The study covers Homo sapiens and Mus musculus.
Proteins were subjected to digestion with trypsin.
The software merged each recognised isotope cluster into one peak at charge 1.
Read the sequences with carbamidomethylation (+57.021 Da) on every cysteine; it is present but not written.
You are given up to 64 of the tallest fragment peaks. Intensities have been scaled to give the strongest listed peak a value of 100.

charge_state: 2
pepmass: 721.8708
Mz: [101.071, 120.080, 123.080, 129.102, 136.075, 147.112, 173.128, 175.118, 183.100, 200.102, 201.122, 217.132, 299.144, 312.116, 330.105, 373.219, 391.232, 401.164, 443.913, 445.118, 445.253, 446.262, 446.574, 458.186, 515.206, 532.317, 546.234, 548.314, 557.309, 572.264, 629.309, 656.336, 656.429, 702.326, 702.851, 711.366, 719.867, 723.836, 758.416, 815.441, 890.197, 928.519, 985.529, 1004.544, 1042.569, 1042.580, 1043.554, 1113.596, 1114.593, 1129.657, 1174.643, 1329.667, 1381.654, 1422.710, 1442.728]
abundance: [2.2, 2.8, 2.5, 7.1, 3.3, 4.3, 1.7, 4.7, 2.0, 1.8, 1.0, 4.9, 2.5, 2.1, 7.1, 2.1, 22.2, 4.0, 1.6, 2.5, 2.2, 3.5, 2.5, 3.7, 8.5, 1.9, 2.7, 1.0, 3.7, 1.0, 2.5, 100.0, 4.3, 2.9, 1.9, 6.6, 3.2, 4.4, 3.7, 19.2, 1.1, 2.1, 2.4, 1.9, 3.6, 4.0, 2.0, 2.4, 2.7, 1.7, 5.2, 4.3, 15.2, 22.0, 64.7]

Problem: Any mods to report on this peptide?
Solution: Yes, this peptide carries acetylation on the N-terminus.

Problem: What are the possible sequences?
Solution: [Acetyl]-ASEAGGIGGGGGGGKIR
Match confidence: 99%

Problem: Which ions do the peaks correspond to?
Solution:
- 175.118: y1 +R
- 758.416: y9
- 815.441: y10 +G
- 928.519: y11 +I
- 985.529: y12 +G
- 1042.580: y13 +G
- 1113.596: y14 +A
- 557.309: y14^2
- 1329.667: y16 +SE
- 401.164: b4
- 458.186: b5 +G
- 515.206: b6 +G
- 656.336: y16-18^2
- 312.116: b3-18
- 1442.728: precursor
- 1114.593: y14 13C